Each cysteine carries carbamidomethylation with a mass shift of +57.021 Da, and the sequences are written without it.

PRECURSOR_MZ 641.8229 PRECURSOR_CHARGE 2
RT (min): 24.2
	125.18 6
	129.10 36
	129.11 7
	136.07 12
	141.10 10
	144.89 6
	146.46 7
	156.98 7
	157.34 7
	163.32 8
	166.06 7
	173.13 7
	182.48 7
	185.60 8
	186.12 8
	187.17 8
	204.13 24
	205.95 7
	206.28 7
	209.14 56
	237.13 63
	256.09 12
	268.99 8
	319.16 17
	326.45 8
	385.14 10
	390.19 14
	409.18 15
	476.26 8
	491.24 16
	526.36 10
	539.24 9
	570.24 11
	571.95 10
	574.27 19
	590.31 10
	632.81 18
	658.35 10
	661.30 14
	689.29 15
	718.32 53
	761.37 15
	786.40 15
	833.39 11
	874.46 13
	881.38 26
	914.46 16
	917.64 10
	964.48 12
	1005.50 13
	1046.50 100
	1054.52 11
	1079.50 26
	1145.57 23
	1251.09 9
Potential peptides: no reliable match

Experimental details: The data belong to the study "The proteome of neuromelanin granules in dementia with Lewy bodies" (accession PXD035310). Organism of origin: Homo sapiens. The digesting enzyme was trypsin. The instrument was Orbitrap Fusion Lumos, and the fragmentation method was HCD.